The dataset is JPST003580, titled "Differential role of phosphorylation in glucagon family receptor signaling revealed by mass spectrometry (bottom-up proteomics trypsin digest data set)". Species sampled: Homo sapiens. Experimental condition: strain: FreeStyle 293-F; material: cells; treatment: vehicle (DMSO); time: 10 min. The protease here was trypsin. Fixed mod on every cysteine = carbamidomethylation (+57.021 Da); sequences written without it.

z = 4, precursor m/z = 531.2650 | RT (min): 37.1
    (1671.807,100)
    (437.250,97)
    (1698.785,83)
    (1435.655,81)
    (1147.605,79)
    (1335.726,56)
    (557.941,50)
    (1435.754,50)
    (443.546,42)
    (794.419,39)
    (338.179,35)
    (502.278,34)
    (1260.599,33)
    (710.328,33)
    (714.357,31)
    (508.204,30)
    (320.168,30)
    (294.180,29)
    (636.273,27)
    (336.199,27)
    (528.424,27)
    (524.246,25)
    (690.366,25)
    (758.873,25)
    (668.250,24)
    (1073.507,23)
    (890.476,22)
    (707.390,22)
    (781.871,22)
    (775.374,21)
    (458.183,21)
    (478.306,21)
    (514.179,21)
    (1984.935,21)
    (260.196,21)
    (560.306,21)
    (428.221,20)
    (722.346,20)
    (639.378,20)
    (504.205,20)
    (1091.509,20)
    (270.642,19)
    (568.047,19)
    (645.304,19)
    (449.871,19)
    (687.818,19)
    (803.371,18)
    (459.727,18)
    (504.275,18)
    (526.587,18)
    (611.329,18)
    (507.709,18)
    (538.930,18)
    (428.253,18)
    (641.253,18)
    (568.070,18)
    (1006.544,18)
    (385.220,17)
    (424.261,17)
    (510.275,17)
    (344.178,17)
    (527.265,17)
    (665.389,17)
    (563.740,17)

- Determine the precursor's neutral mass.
  2121.031 Da, where the mass equals 4 times (m/z − 1.00728).

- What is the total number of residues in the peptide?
  Length: 17 residues.

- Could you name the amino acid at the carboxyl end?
  Lysine, written K.

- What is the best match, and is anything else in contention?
  HTVVHLACICHSFHYIK - confident

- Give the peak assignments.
  260.196 (y2), 320.168 (b3-H2O), 338.179 (b3), 437.250 (b4), 443.546 (b11^3+), 459.727 (b8^2+), 690.366 (y5-NH3), 707.390 (y5), 781.871 (b13^2+), 794.419 (y6), 1073.507 (y8-H2O), 1091.509 (y8), 1435.655 (y11)

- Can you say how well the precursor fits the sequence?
  Against the calculated m/z of 531.2673, the error is -4.3 ppm.

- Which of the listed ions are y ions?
  y2, y5, y6, y8 and y11.

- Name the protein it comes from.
  Very-long-chain enoyl-CoA reductase (TECR, Q9NZ01), residues 124 to 140.